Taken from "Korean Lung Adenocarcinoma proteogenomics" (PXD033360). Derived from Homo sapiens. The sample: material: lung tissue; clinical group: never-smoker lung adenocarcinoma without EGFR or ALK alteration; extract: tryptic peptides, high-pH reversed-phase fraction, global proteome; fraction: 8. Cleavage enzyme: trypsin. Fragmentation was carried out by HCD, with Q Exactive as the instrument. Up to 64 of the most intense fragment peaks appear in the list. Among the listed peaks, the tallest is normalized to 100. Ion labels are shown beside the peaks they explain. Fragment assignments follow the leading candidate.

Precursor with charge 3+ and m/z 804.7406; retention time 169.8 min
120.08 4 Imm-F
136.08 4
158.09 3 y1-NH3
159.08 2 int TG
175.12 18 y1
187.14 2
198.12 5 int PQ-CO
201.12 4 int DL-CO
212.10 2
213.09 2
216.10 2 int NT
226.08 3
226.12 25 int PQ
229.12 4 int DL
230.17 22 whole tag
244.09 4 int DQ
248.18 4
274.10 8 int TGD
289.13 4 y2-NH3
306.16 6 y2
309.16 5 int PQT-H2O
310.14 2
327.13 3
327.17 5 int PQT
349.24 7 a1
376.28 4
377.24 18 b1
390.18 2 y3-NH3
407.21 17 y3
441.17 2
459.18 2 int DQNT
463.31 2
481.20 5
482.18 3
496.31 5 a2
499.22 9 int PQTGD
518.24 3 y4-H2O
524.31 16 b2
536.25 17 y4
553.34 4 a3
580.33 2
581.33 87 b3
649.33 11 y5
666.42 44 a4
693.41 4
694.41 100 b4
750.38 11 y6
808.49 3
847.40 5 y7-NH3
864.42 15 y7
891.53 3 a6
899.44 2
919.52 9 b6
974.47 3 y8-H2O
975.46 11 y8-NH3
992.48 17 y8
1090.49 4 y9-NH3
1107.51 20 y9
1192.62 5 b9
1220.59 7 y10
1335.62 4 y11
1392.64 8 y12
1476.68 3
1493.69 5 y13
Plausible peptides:
1. [TMT6plex]-FFGLPQTGDLDQNTIETMR, probability 99%
Modifications: a TMT 6/10/11-plex tag on the N-terminus
Formula: C103[13C]4H167N26[15N]O34S
Precursor error: +0.2 ppm
Intensity explained: 92%
Bond coverage: 17 of 18
Organism: Homo sapiens
Measured neutral mass: 2411.200 Da